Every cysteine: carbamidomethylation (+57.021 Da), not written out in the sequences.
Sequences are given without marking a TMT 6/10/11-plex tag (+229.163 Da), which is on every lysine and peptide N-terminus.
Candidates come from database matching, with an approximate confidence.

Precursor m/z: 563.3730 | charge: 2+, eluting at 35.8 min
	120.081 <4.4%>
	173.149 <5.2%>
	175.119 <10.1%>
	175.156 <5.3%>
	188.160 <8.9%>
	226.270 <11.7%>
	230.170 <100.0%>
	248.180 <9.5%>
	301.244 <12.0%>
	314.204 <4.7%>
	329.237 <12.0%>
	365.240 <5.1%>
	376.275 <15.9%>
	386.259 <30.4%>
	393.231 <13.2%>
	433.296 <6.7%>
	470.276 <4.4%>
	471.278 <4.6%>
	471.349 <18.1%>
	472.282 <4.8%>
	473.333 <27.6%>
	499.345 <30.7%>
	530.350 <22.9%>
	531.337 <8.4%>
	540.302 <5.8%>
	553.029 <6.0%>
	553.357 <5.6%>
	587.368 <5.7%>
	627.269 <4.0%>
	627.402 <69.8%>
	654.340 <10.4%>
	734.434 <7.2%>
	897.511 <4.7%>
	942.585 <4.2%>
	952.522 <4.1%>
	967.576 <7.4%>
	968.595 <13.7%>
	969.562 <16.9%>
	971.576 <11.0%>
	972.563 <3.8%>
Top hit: VGLPPGK
Confidence in the match: confident
Elemental formula: C47[13C]8H94N10[15N]2O12; Monoisotopic mass: 1124.7323 Da; Precursor error: -0.8 ppm; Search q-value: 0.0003; Protein match: Nucleolar and coiled-body phosphoprotein 1 (NOLC1, Q14978); Location: 112-118; Protein's organism: Homo sapiens
Labelled peaks:
cleaved tag 230.17
a1 301.24
y4^2 314.20
b1 329.24
y1 376.28
b2 386.26
y2 433.30
a3 471.35
b3 499.35
y3 530.35
y4 627.40

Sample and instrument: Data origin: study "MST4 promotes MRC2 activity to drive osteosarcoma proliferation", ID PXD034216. Species sampled: Homo sapiens. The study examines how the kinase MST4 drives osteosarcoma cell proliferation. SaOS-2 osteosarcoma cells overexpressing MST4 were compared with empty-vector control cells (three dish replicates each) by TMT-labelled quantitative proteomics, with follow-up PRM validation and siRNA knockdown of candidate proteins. Digestion: trypsin. Instrument: Orbitrap Fusion (fragmentation by HCD).